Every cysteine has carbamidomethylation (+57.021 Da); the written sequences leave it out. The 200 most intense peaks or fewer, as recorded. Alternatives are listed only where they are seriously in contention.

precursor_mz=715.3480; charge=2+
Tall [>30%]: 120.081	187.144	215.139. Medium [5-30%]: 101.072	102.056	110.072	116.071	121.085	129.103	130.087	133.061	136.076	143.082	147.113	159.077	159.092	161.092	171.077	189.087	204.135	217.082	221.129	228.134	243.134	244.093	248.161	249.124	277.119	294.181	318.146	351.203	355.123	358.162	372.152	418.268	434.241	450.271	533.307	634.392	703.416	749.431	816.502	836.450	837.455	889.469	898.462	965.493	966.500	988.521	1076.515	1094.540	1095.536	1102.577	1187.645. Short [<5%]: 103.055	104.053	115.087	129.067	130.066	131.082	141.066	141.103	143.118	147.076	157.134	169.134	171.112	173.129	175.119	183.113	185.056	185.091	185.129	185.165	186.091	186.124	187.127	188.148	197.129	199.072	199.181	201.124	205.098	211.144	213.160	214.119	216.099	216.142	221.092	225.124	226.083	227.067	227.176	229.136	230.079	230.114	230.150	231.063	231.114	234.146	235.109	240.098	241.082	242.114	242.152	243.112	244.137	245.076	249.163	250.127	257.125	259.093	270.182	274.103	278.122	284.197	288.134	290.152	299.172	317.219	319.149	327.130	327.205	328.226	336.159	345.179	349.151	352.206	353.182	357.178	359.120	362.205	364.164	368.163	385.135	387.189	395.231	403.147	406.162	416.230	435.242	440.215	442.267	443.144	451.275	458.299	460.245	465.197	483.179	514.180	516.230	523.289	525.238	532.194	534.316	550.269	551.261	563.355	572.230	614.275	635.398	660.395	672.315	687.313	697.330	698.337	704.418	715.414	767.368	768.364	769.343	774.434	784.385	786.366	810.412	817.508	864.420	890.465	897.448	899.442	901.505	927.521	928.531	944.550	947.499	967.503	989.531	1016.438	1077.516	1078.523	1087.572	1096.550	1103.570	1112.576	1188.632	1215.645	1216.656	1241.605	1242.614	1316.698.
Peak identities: 147.11 y1+ | 294.18 y2+ | 351.20 y3+ | 450.27 y4+ | 563.36 y5+ | 634.39 y6+ | 836.45 y8+ | 965.49 y9+ | 1094.54 y10+ | 1241.61 y11+ | 189.09 b2+ | 336.16 b3+ | 465.20 b4+ | 129.10 y1-H2O+ | 130.09 y1-NH3+ | 171.08 b2-H2O+ | 318.15 b3-H2O+ | 161.09 a2+ | 270.18 LVG internal | 274.10 SDA internal | 284.20 ALV internal | 387.19 SDAL internal | 403.15 ESDA internal | 406.16 FEE internal | 102.06 immonium E | 120.08 immonium F | 121.09 immonium F isotope | 319.15 b3-H2O+ isotope | 352.21 y3+ isotope | 451.28 y4+ isotope | 635.40 y6+ isotope | 837.46 y8+ isotope | 966.50 y9+ isotope | 967.50 y9+ 2nd isotope | 1095.54 y10+ isotope | 1242.61 y11+ isotope
Sequence: STFEESDALVGFK
Certainty: 0.99
Close rivals: -
Molecular formula: C64H96N14O23
Mass error: +2.9 ppm
Share of listed intensity explained: 34%
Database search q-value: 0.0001
Looks chimeric with: TIINVDNELTIGK (2+), giving 204.14 y2+ | 215.14 b2+ | 317.22 y3+ | 328.23 b3+ | 418.27 y4+ | 442.27 b4+ | 660.40 y6+ | 774.43 y7+ | 889.47 y8+ | 899.44 b8+ | 1102.58 y10+

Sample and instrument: The proteins had been digested by trypsin. Fragmentation was carried out by HCD.